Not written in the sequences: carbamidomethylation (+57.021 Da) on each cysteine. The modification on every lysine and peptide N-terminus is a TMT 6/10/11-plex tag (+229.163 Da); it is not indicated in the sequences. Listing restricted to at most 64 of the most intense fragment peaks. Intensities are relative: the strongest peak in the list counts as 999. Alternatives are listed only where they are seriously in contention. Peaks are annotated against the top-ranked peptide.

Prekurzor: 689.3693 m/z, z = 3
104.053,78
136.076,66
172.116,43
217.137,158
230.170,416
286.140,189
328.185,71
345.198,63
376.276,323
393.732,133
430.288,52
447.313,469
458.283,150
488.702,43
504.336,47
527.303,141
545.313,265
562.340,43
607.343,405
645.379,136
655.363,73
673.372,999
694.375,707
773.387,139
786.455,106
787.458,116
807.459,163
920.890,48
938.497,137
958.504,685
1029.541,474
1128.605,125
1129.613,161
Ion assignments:
imm(M)	104.053
tag ion	230.170
int. IGD	286.140
b1	345.198
y1	376.276
a2	430.288
y2	447.313
b2	458.283
b3-H2O	527.303
b3	545.313
y3	607.343
a4	645.379
b4-H2O	655.363
b4	673.372
y4	694.375
b5	786.455
y5	807.459
y6	938.497
b7	958.504
b8	1029.541
b9	1128.605
b9+i	1129.613
Suggested sequence: DLSQIGDAVMISCAK
Estimated confidence: very high, 99%
Other candidates: nothing close
Modifications: only the fixed ones
Formula: C82[13C]8H154N20[15N]2O28S2
Theoretical neutral mass: 2065.0953 Da
Share of listed intensity explained: 87%
Bonds covered: 13 of 14
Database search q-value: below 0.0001
From protein: Proliferating cell nuclear antigen (pcna, Q9PTP1)
Residues: 150-164
Measured neutral mass: 2065.086 Da
Order not fixed by the main ion series: G6-D7

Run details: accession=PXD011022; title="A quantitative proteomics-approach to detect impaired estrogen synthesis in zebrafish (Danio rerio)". This sample is of Danio rerio origin. Zebrafish were exposed for 21 days to the aromatase inhibitor fadrozole at 0, 0.1, 1 and 10 µg/L in a fish short-term reproduction assay to link aromatase inhibition with reproductive effects. Liver and gonad proteomes of each sex were quantified by TMT-6plex, with the dose groups and replicates pooled into one multiplexed run per tissue. Sample conditions: material: testis; time: 21 days exposure. Enzyme: trypsin. The experiment used Q Exactive as its mass spectrometer.